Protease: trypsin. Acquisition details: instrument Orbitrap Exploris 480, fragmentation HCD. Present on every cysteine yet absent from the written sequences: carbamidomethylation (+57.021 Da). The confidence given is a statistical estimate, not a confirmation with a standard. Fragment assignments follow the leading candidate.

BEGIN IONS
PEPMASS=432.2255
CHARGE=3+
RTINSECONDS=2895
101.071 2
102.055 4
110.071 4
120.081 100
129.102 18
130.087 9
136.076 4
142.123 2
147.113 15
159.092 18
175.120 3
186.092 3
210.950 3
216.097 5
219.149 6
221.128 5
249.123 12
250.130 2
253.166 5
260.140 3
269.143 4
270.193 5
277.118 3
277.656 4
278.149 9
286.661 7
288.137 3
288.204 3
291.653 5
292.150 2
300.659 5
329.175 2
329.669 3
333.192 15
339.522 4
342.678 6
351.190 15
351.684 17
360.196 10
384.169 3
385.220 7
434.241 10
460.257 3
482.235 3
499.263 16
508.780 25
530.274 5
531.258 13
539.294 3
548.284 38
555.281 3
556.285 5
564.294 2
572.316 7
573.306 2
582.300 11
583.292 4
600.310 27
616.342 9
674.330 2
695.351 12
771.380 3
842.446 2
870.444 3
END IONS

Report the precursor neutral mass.
Taking the proton mass 1.00728 off the m/z and then multiplying by 3 gives 1293.655 Da.

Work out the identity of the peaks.
| m/z | ion |
|---|---|
| 147.11 | y1 |
| 333.19 | y2 |
| 434.24 | y3 |
| 548.28 | y4 |
| 695.35 | y5 |
| 270.19 | b2 |
| 385.22 | b3 |
| 499.26 | b4 |
| 600.31 | b5 |
| 300.66 | b5++ |
| 129.10 | y1-H2O |
| 130.09 | y1-NH3 |
| 530.27 | y4-H2O |
| 531.26 | y4-NH3 |
| 253.17 | b2-NH3 |
| 482.24 | b4-NH3 |
| 582.30 | b5-H2O |
| 291.65 | b5-H2O++ |
| 572.32 | a5 |
| 216.10 | internal NT |
| 221.13 | internal TF-CO |
| 249.12 | internal TF |
| 120.08 | F immonium |
| 159.09 | W immonium |

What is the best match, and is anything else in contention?
LRDNTFNTWK - 99%

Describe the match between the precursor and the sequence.
Expected m/z 432.2228; deviation +6.2 ppm.

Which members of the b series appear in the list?
b2, b3, b4 and b5.

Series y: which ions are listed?
y1, y2, y3, y4 and y5.